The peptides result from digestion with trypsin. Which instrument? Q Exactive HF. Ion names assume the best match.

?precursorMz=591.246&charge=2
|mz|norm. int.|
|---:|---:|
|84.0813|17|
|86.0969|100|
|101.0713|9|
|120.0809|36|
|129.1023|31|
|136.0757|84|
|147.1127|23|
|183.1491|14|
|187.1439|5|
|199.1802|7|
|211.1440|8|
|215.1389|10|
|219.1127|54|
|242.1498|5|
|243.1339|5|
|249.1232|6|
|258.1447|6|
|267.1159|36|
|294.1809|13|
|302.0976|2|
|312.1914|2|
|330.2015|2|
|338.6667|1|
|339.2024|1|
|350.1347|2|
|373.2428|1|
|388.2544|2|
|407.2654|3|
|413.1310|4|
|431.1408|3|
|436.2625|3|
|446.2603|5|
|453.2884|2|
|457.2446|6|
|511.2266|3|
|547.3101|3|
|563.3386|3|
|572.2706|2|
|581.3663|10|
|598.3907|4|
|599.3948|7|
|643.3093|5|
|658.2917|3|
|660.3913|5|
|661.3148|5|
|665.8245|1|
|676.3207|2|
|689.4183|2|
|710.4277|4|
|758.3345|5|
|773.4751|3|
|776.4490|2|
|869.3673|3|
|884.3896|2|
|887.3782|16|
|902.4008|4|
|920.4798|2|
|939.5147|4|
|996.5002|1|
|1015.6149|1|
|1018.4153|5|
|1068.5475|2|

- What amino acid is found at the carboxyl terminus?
  Lysine, i.e. K.

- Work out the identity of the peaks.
  y1 at 147.1127, y2 at 294.1809, y3 at 457.2446, y4 at 572.2706, y5 at 643.3093, y6 at 758.3345, y7 at 887.3782, y8 at 1018.4153, y1-H2O at 129.1023, y7-H2O at 869.3673, a2 at 267.1159, internal-DAD at 302.0976, internal-ADY at 350.1347, internal-EDAD at 431.1408, imm K-NH3 at 84.0813, imm F at 120.0809, imm Y at 136.0757

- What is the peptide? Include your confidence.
  1. YMEDADYFK [0.99]

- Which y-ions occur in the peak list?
  y1, y2, y3, y4, y5, y6, y7 and y8.

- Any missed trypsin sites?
  No missed sites.

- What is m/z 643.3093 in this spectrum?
  Ion: y5. m/z: 643.3093. Corresponds to the last 5 residues (ADYFK), charge 1+.